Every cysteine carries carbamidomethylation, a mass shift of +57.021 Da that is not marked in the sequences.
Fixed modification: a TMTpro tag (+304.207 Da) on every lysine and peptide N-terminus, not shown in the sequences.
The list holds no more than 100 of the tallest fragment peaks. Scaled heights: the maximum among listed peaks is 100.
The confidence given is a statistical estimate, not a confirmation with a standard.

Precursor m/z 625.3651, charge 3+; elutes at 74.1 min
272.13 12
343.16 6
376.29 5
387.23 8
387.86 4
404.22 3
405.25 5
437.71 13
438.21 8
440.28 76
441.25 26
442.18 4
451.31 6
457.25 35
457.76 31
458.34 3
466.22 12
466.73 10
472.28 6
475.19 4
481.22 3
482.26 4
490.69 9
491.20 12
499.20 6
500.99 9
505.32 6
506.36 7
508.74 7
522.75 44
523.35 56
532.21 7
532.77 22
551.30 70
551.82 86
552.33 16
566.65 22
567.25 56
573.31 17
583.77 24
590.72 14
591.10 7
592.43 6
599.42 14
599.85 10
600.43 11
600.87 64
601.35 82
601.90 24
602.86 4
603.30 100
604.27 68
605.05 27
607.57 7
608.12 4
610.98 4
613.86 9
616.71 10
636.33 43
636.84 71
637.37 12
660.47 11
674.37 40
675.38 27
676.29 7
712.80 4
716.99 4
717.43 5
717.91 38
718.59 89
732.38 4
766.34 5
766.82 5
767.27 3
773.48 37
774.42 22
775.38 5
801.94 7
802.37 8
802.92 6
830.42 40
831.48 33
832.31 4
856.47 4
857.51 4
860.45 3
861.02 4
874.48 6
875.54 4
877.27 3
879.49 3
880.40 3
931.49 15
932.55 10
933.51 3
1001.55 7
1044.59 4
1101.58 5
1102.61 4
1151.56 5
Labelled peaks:
m/z 272.13: y2
m/z 343.16: y3
m/z 440.28: y4
m/z 603.30: y5
m/z 674.37: y6
m/z 830.42: y8
m/z 472.28: y9(2+)
m/z 500.99: y10(2+)
m/z 376.29: b1
m/z 660.47: b4
m/z 874.48: b6
m/z 931.49: b7
m/z 1044.59: b8
m/z 522.75: b8(2+)
m/z 601.35: b10(2+)
m/z 636.84: b11(2+)
m/z 717.91: b12(2+)
m/z 801.94: b14(2+)
m/z 387.23: y7(2+) or b5(2+)
m/z 551.30: y11(2+) or b9(2+)
m/z 773.48: y7 or b5
m/z 441.25: y4+i
m/z 875.54: b6+i
m/z 932.55: b7+i
Candidates:
1. AVGQITGIGVAYPAPR (99%)
Chemical formula: C79[13C]7H141N21[15N]2O23
Monoisotopic mass: 1873.0746 Da
Error: -0.6 ppm
Cleavages seen: 10 of 15
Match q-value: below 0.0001
Protein match: Monooxygenase, FAD-binding (KY5_2785c, A0A291Q8K5)
Protein positions: 389-404
Species: Streptomyces formicae
Measured neutral mass: 1873.073 Da
Residues the ladder does not order: V2-Q4, I5-T6, G9-V10, P15-R16

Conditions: Species of origin: Streptomyces formicae. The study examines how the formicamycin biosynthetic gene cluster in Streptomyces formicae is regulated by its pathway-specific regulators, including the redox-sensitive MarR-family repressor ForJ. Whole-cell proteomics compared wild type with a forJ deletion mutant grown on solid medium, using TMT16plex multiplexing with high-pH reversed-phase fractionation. Conditions of this sample: material: whole-cell biomass; medium: SFM agar; time: 5 days growth. Protease used: trypsin. Acquisition: CID on Orbitrap Eclipse. Fragment masses are of low resolution, good to about 0.5 m/z.